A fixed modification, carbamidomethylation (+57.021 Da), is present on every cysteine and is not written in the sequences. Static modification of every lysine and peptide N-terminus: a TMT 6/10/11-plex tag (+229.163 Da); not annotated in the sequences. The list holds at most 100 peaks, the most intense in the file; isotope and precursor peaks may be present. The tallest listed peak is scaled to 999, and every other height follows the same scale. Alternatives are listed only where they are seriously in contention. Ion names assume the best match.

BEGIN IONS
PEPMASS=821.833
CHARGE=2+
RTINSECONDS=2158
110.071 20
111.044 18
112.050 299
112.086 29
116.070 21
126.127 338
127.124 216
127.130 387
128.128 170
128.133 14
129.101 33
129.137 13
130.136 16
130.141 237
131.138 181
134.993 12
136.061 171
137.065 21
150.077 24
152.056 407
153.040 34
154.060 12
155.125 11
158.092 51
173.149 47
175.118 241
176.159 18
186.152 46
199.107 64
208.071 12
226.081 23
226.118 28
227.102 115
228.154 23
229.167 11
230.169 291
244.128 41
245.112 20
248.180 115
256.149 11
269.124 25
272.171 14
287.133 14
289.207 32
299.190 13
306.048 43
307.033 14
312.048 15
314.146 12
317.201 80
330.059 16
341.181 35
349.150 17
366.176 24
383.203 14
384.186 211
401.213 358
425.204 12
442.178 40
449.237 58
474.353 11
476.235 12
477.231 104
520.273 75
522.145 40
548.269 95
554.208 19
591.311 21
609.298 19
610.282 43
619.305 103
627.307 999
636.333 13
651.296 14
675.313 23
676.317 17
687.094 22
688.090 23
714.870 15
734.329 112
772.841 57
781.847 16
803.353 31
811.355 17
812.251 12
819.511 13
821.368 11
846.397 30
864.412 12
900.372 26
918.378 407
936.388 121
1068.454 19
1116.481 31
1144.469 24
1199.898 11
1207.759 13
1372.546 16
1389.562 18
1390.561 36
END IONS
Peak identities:
175.118: y1 +R
401.213: y3 +PE
627.307: y5 +PE
317.201: b1 +S
477.231: b2 +C
548.269: b3 +A
619.305: b4 +A
734.329: b5 +D
158.092: y1-17
287.133: y2-17
383.203: y3-18
384.186: y3-17
609.298: y5-18
610.282: y5-17
811.355: y7-98
1068.454: y10-98
803.353: b6-98
918.378: b7-98
1144.469: b9-98
289.207: a1
449.237: a2
520.273: a3
591.311: a4
772.841: p-98^2
199.107: int(PE-28)
227.102: int(PE)
112.086: immonium R-17
230.169: tag ion
126.127: reporter ion
127.124: reporter ion
127.130: reporter ion
128.128: reporter ion
128.133: reporter ion
129.137: reporter ion
130.136: reporter ion
130.141: reporter ion
131.138: reporter ion
Proposed peptide: SCAADS(ph)DPEPER
Match confidence: 0.99
Other possibilities: none close
Formula: C59[13C]4H101N17[15N]O29PS
Cleavages seen: 8 of 11
Organism: Homo sapiens
Precursor neutral mass: 1641.651 Da

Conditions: Sample organism: Homo sapiens. The digesting enzyme was trypsin. The mass spectrometer was Q Exactive.